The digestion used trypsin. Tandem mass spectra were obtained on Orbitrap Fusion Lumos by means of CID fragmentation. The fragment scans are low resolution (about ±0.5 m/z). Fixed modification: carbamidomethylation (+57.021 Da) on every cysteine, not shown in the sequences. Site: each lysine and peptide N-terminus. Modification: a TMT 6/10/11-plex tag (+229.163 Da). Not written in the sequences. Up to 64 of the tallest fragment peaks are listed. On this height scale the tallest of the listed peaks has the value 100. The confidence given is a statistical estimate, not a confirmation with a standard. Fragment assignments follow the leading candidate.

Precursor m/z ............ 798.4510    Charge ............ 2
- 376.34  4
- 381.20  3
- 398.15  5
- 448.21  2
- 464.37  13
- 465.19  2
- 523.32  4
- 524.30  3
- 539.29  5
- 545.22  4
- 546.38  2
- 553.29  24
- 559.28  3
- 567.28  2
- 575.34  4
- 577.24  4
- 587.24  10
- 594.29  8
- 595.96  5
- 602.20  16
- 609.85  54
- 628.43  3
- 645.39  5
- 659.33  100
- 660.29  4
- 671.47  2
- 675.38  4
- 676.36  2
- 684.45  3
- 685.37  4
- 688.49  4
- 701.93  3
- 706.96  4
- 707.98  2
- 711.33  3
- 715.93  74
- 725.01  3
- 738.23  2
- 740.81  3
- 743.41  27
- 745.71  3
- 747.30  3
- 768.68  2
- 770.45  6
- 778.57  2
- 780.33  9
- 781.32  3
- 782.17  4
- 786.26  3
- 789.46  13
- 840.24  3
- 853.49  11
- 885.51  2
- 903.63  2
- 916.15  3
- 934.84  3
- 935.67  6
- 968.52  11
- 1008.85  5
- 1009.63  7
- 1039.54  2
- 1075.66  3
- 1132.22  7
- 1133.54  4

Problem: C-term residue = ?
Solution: The residue is phenylalanine (F).

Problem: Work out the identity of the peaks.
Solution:
628.43 y5
853.49 y7 +PQ
1009.63 y9 +GV
587.24 b3 +IED
743.41 b5 +GV
968.52 b7 +PQ
553.29 b8^2 +H
609.85 b9^2 +L
659.33 b10^2 +V
715.93 b11^2 +L
559.28 a3
789.46 precursor-18^2

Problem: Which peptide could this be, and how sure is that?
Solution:
1) IEDGVPQHLVLF, 0.99